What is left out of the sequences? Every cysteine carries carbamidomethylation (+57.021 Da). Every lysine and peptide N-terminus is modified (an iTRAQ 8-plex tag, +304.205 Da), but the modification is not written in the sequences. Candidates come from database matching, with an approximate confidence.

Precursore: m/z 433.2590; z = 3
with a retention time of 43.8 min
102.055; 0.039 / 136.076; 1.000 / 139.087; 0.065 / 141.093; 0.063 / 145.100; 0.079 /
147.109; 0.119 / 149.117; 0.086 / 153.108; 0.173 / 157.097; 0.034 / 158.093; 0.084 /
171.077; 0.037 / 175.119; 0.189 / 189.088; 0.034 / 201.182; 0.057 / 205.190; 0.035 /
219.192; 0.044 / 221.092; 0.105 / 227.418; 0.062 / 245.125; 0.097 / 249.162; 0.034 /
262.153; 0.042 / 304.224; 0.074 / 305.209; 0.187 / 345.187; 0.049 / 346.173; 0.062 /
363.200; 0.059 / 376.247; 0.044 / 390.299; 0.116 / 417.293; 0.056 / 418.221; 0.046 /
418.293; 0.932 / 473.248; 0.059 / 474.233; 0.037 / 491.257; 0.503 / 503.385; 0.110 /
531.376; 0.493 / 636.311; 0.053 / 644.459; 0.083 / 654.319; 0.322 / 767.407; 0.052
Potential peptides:
- LLIYGATSR [0.90]
Mods: only the fixed ones
Elemental formula: C52[13C]7H100N15[15N]O16
Monoisotopic mass: 1296.7708 Da
Explained intensity: 78%
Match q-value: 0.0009
Order not fixed by the main ion series: G5-A6
Fragment matches:
136.076	imm Y
418.293	b_1
491.257	y_5
531.376	b_2
654.319	y_6
175.119	y_1
390.299	a_1
503.385	a_2
221.092	internal-YG
245.125	y_2-NH3
158.093	y_1-NH3
644.459	b_3
346.173	y_3-NH3
473.248	y_5-H2O
363.200	y_3
636.311	y_6-H2O
767.407	y_7
345.187	y_3-H2O
262.153	y_2
474.233	y_5-NH3
171.077	internal-TS-H2O
189.088	internal-TS

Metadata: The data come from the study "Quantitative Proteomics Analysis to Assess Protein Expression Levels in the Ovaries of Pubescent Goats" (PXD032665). Source organism: Capra hircus. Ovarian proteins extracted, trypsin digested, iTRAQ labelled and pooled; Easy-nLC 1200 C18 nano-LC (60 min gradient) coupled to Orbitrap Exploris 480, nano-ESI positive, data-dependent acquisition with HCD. Experimental condition: strain: Anhui white goat; material: ovary; itraq mix: prepubertal and pubertal ovaries. Digestion: trypsin.